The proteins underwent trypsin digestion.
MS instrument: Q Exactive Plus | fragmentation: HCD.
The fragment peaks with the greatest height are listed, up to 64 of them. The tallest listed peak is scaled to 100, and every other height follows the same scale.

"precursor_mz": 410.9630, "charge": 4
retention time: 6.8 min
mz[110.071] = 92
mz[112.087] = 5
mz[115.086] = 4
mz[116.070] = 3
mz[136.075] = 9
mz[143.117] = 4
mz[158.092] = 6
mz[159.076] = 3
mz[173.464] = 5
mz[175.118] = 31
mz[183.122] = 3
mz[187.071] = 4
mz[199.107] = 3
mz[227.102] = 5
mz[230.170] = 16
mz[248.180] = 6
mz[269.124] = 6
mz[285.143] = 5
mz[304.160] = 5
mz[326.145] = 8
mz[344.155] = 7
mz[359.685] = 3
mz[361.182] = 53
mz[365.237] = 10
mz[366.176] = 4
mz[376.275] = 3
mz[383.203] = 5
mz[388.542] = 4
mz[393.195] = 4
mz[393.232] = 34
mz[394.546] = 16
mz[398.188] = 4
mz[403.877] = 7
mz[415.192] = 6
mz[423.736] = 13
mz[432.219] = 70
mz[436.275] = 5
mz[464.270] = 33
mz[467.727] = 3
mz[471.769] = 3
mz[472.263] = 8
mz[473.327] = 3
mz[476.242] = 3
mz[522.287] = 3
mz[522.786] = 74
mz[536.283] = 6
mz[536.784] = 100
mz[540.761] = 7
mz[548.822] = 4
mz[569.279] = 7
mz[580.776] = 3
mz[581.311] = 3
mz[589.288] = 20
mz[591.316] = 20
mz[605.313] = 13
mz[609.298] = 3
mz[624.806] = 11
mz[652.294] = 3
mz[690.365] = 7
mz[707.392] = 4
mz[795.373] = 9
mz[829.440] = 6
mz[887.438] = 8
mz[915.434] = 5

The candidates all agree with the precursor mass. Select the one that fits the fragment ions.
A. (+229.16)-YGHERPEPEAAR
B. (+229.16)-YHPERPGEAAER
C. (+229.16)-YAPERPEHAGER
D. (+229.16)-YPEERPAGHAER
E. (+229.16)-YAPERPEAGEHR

C, (+229.16)-YAPERPEHAGER.

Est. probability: 99%
Labelled peaks:
ion	m/z
y1+	175.118
y2+	304.160
y3+	361.182
y4+	432.219
y5+	569.279
y5++	285.143
y7+	795.373
y7++	398.188
y8++	476.242
y9++	540.761
y10++	589.288
y10+++	393.195
y11++	624.806
b1+	393.232
b2+	464.270
b4+	690.365
b5++	423.736
b6++	472.263
b7++	536.784
b8++	605.313
b8+++	403.877
y1-NH3+	158.092
y3-NH3+	344.155
y4-NH3+	415.192
y8-NH3++	467.727
y10-NH3++	580.776
b5-NH3+	829.440
a1+	365.237
a2+	436.275
int. GE-CO	159.076
int. GE	187.071
int. PE-CO	199.107
int. PE	227.102
int. PER	383.203
int. PERPE	609.298
immonium H	110.071
immonium R-NH3	112.087
immonium Y	136.075
cleaved tag	230.170